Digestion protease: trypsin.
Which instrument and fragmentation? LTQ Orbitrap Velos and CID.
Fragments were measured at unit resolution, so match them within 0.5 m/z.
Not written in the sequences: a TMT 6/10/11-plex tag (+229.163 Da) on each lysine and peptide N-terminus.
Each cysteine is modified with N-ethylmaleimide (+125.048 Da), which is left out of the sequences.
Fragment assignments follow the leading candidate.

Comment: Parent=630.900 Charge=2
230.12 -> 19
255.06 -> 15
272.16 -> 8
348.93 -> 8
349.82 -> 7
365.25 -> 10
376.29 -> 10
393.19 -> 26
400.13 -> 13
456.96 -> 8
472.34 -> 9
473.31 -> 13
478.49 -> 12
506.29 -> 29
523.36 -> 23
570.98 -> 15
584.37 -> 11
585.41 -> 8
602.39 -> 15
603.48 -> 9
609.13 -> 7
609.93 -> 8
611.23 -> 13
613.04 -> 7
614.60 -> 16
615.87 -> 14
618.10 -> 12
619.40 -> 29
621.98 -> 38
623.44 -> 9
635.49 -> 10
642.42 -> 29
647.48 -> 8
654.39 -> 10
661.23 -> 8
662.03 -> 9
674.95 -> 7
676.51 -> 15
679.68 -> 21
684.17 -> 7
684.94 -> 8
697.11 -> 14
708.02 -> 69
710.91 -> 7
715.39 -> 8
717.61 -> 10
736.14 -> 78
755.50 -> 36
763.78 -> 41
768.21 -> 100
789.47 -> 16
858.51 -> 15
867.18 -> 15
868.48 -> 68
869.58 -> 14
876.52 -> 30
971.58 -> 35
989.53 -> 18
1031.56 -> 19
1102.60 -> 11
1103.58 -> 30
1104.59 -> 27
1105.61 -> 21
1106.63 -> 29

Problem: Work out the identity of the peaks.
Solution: 272.16: y2 +PR | 472.34: y4 +SL | 642.42: y6 +GL | 755.50: y7 +L | 868.48: y8 +L | 393.19: b1 +Y | 506.29: b2 +L | 619.40: b3 +L | 676.51: b4 +G | 789.47: b5 +L | 876.52: b6 +S | 989.53: b7 +L | 858.51: b6-18 | 971.58: b7-18 | 365.25: a1 | 621.98: precursor-18^2 | 869.58: y8 iso1

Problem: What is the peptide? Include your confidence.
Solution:
  YLLGLSLPR (firm)